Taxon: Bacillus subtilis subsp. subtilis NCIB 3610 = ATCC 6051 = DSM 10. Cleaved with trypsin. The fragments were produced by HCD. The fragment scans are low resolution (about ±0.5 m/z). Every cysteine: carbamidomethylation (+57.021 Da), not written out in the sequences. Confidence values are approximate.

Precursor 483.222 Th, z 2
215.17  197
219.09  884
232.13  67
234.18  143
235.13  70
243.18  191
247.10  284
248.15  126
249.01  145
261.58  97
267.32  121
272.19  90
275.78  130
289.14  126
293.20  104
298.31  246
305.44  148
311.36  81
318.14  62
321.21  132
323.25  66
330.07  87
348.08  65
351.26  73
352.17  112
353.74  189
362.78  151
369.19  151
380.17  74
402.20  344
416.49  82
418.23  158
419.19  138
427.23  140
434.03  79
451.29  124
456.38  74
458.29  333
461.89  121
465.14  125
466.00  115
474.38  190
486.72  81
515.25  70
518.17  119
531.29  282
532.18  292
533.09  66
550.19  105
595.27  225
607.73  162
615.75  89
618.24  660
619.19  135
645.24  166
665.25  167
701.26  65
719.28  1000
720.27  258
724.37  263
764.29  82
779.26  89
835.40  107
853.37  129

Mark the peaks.
y(2) at 289.14 | y(3) at 402.20 | y(4) at 531.29 | y(5) at 618.24 | y(6) at 719.28 | b(2) at 247.10 | b(3) at 348.08 | y(6)-18 at 701.26 | y(6)-18^2+ at 351.26 | b(3)-18 at 330.07 | a(2) at 219.09 | precursor-18^2+ at 474.38 | y(5) iso1 at 619.19 | y(6) iso1 at 720.27

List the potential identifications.
- DMTSELNR | almost certain

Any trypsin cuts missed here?
No missed cleavages.

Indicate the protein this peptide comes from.
Uncharacterized protein YcgL (ycgL, P94389), residues 238 to 245.

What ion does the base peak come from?
The ion at m/z 719.28 is y(6), corresponding to the last 6 residues (TSELNR), charge 1+.